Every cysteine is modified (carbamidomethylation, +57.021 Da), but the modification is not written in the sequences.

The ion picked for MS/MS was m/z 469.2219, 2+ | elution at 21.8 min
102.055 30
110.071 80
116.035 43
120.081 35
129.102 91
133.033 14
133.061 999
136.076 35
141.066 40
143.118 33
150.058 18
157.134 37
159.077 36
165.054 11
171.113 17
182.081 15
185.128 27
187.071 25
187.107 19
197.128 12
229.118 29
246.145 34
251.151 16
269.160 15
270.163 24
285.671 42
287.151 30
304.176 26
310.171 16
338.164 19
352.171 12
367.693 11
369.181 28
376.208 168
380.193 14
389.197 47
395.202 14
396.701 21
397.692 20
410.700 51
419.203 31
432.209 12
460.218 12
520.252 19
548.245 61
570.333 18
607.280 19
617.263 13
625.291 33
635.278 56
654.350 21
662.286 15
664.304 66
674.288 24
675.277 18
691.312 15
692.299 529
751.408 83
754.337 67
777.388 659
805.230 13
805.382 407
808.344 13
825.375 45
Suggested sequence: FRDESGLN - 99%
Modified residues: none; Molecular formula: C39H60N12O15; Calculated monoisotopic mass: 936.4301 Da; Error: -0.9 ppm; Cleavages seen: 6 of 7; Measured neutral mass: 936.429 Da; Order not shown by the fragments: F1-R2
Assigned peaks: 133.061: y1 | 777.388: a7 | 692.299: b6 | 805.382: b7 | 664.304: a6 | 548.245: b4 | 635.278: b5 | 116.035: y1-NH3 | 120.081: Imm-F | 246.145: y2 | 143.118: internal-GL-CO | 419.203: b3 | 102.055: Imm-E | 287.151: b2-NH3 | 229.118: y2-NH3 | 304.176: b2 | 674.288: b6-H2O | 520.252: a4 | 607.280: a5 | 675.277: b6-NH3 | 171.113: internal-GL | 617.263: b5-H2O | 460.218: p-H2O++

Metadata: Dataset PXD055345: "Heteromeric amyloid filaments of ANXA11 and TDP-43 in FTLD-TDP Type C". Organism(s): Homo sapiens. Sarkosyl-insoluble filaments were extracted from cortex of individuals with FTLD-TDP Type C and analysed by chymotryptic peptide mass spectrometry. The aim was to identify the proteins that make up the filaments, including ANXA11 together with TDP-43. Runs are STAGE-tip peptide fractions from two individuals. Experimental condition: material: prefrontal cortex, sarkosyl-insoluble filament extract; clinical group: FTLD-TDP type C; extract: sarkosyl-insoluble, chymotrypsin digest; fraction: 1. Proteolysis was carried out with chymotrypsin. Spectra from Q Exactive Plus, fragmentation method HCD.